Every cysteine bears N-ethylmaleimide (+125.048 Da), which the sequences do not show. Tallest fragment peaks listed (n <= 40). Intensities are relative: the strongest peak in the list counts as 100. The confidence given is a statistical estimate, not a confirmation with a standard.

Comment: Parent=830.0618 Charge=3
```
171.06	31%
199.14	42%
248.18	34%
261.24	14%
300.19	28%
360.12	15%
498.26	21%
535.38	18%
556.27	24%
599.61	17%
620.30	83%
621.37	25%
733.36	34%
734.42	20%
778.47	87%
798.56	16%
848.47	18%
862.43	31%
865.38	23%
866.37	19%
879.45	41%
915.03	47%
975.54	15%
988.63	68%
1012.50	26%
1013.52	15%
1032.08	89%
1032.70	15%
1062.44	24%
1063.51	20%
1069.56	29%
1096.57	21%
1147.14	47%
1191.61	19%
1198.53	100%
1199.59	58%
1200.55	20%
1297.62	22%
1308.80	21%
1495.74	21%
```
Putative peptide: (ac)-IREYFGGFGEVESIELPM(ox)DNK 60%
Neutral mass: 2487.164 Da
Fragment matches: y2 = 261.24, b9^2 = 535.38, b10^2 = 599.61, y5 = 620.30, y5 13C = 621.37, y6 = 733.36, y6 13C = 734.42, y20^3 = 778.47, b7-NH3 = 848.47, y7 = 862.43, b7 = 865.38, y8 = 975.54, b8 = 1012.50, b8 13C = 1013.52, y9 = 1062.44, y9 13C = 1063.51, b9 = 1069.56, y10 = 1191.61, b10 = 1198.53, b10 13C = 1199.59, b11 = 1297.62, b13-H2O = 1495.74

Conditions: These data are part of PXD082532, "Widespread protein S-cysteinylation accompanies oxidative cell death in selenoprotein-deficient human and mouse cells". The study covers Homo sapiens and Mus musculus. Cleavage enzyme: trypsin. Precursors were fragmented using HCD; instrument: Orbitrap Fusion Lumos. Fragment tolerance: 0.5 m/z.